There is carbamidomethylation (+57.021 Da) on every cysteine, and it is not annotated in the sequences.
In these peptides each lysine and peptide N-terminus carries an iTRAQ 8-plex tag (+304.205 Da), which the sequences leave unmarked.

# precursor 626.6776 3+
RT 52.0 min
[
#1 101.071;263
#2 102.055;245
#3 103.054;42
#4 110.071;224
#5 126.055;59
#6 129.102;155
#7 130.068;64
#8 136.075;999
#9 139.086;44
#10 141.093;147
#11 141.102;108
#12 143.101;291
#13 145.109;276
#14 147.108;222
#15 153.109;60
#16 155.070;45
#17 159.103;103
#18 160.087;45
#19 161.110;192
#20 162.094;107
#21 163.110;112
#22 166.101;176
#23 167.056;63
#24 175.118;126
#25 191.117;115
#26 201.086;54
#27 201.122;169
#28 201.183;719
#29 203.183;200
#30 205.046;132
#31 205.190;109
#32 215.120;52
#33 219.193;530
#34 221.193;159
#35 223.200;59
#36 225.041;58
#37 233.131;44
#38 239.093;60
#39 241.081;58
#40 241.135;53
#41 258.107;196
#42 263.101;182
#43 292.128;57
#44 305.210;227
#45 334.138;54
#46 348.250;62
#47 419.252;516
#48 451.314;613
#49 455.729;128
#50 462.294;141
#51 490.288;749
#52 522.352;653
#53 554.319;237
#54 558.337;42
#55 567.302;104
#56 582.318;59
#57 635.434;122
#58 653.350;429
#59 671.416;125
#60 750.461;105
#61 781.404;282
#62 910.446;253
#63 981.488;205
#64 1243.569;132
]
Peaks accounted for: [(451.314, "y1"), (522.352, "y2"), (635.434, "y3"), (750.461, "y4"), (419.252, "b1"), (490.288, "b2"), (653.350, "b3"), (781.404, "b4"), (910.446, "b5"), (981.488, "b6"), (1243.569, "b8"), (462.294, "a2"), (201.086, "int(EA)"), (258.107, "int(QE)"), (263.101, "int(FD)"), (292.128, "int(YQ)"), (334.138, "int(AFD)"), (101.071, "Imm-Q"), (102.055, "Imm-E"), (136.075, "Imm-Y"), (305.210, "cleaved tag")]
Best match: NAYQEAFDIAK, probability 99%
Formula: C71[13C]14H132N20[15N]2O25
Error: -1.8 ppm
Bond coverage: 10 of 10
Protein match: Isoform VI' of 14-3-3 protein zeta (14-3-3zeta, P29310-2)
Location: 150-160

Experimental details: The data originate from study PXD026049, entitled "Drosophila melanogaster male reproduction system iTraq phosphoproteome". The biological material was derived from Drosophila melanogaster. Sample details: material: male reproductive system (testis, accessory gland, ejaculatory duct, ejaculatory bulb); extract: TiO2 phosphopeptide enrichment; mixed conditions: Wolbachia wMel-infected and uninfected males, 3 replicates each. Proteins were subjected to digestion with trypsin. Instrument: Q Exactive HF, HCD.